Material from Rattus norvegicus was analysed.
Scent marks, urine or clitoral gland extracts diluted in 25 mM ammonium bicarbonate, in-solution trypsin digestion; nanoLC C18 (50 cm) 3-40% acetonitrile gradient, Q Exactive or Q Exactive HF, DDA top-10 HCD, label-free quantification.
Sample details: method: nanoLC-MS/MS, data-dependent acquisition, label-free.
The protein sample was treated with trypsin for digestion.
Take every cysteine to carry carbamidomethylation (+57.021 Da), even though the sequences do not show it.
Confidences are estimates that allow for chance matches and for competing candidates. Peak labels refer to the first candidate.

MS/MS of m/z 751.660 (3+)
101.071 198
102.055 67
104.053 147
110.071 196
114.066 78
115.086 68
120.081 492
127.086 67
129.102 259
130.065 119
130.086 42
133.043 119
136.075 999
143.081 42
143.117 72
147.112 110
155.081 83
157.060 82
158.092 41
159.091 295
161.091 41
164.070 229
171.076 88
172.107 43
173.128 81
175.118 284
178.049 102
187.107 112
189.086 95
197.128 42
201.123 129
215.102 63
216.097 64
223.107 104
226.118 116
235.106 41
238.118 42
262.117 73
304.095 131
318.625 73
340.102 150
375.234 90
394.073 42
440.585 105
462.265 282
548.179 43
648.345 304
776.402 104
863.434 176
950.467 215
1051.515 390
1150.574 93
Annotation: y(1) (175.118), y(3) (375.234), y(4) (462.265), y(5) (648.345), y(6) (776.402), y(7) (863.434), y(8) (950.467), y(9) (1051.515), y(10) (1150.574), b(3) (304.095), y(1)-NH3 (158.092), b(5)-NH3 (548.179), internal TS-CO (161.091), internal TS-H2O (171.076), internal VT-CO (173.128), internal TS (189.086), internal VT (201.123), internal SQ (216.097), internal FN (262.117), immonium Q (101.071), immonium M (104.053), immonium F (120.081), immonium C(cam) (133.043), immonium Y (136.075), immonium W (159.091)
Candidate peptides:
  MGDFNAGCSYVTSSQWSSIR	0.99
Formula: C95H141N27O33S2; Calculated monoisotopic mass: 2251.9627 Da; Intensity explained: 66%; Taxon: Rattus norvegicus; Neutral mass: 2251.958 Da